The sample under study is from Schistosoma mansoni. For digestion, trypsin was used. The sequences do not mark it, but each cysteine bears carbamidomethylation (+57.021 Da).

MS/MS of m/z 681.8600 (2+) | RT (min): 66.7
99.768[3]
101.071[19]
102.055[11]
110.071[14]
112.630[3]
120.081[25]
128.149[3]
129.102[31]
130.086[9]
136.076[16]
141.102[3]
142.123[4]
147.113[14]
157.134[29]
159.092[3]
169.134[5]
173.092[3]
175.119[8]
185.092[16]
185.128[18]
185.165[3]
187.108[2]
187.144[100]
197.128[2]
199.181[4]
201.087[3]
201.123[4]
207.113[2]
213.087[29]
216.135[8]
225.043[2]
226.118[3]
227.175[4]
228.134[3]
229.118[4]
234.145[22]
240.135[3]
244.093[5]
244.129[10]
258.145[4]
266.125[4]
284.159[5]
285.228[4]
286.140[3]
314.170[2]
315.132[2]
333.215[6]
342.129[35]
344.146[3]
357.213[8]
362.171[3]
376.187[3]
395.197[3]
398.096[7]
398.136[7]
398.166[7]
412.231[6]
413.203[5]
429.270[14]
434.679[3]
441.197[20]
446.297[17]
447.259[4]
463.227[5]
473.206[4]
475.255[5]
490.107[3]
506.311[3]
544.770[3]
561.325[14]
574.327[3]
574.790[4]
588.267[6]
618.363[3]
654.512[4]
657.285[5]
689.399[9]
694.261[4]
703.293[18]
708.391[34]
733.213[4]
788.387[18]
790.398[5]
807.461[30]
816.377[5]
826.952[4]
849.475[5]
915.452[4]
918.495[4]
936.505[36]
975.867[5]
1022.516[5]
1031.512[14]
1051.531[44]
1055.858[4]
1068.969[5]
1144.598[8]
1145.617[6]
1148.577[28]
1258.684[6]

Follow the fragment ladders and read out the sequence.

The precursor ion (m/z 681.8600, charge 2+) has a neutral mass of 1361.705 Da.

y ladder, starting at 19.018 for water plus a proton, read from the C-terminus:
y1 147.113: +128.095 = K
y2 234.145: +87.032 = S
y3 333.215: +99.070 = V
y4 446.297: +113.082 = L/I
y5 561.325: +115.028 = D
y6 708.391: +147.066 = F
y7 807.461: +99.070 = V
y8 936.505: +129.044 = E
y9 1051.531: +115.026 = D
y10 1148.577: +97.046 = P
How far from the last y ion to MH+? 214.14 = tentatively L/I + T, order unknown

What the steps support is [gap 214.14]PDEVFDLVSK; they leave the rest open. Any L could be I.

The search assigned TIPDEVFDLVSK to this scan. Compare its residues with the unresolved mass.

TI accounts for the 214.14 gap (calc. 214.132).
The whole peptide comes to 1361.708 Da, against 1361.705 measured.

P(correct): 99%
Annotated peaks: y1 147.113 | y2 234.145 | y3 333.215 | y4 446.297 | y5 561.325 | y6 708.391 | y7 807.461 | y8 936.505 | y9 1051.531 | y10 1148.577 | y10++ 574.790 | y1-H2O 129.102 | y1-NH3 130.086 | y2-H2O 216.135 | y4-NH3 429.270 | y8-H2O 918.495 | b2-H2O 197.128 | a2 187.144 | int. PD-CO 185.092 | int. VS 187.108 | int. EV-CO 201.123 | int. PD 213.087 | int. EV 229.118 | int. PDE 342.129 | int. DEV 344.146 | int. VFD 362.171 | int. EVF 376.187 | int. PDEV 441.197 | int. VFDL 475.255 | int. PDEVF 588.267 | int. PDEVFD 703.293 | E immonium 102.055 | F immonium 120.081
Likely interfering peptide: LAENISGVILFEETLHQK (3+), giving b2 185.128 | b3 314.170 | y3 412.231 | y8 1031.512 | y9 1144.598